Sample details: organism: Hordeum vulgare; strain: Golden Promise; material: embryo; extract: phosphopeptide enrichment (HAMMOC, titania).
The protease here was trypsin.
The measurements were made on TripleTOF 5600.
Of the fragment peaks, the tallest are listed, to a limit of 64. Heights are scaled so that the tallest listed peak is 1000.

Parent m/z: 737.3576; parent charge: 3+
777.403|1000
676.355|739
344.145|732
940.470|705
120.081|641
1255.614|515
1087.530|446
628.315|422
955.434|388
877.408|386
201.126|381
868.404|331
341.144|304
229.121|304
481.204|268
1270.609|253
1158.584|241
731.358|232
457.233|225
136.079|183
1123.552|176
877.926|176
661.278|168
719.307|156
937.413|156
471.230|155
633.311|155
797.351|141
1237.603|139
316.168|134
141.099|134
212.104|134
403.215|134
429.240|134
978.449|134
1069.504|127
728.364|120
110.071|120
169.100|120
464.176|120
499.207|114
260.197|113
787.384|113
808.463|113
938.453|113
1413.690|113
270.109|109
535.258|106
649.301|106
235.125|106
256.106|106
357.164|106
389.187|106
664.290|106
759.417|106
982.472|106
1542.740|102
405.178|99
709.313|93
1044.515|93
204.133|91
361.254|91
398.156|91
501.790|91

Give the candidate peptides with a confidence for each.
1. DLDLPNEGTPAFYTGTEELK [confident, 99%]

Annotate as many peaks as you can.
- y2, 260.197
- y6, 676.355
- y7, 777.403
- y8, 940.470
- y9, 1087.530
- y10, 1158.584
- y11, 1255.614
- y11++, 628.315
- y13, 1413.690
- y14, 1542.740
- y16++, 877.408
- b2, 229.121
- b3, 344.145
- b4, 457.233
- b9, 955.434
- b12, 1270.609
- y9-H2O, 1069.504
- y9-H2O++, 535.258
- y11-H2O, 1237.603
- y16-H2O++, 868.404
- y18-H2O++, 982.472
- b9-H2O, 937.413
- a2, 201.126
- precursor-H2O+++, 731.358
- internal PN, 212.104
- internal PAF, 316.168
- internal PNE, 341.144
- immonium F, 120.081
- immonium Y, 136.079

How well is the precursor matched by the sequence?
The mass error is +3.8 ppm, as the calculated m/z is 737.3548.

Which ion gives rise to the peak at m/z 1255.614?
The peak at m/z 1255.614 is the ion y11, which here means the last 11 residues (PAFYTGTEELK), charge 1+.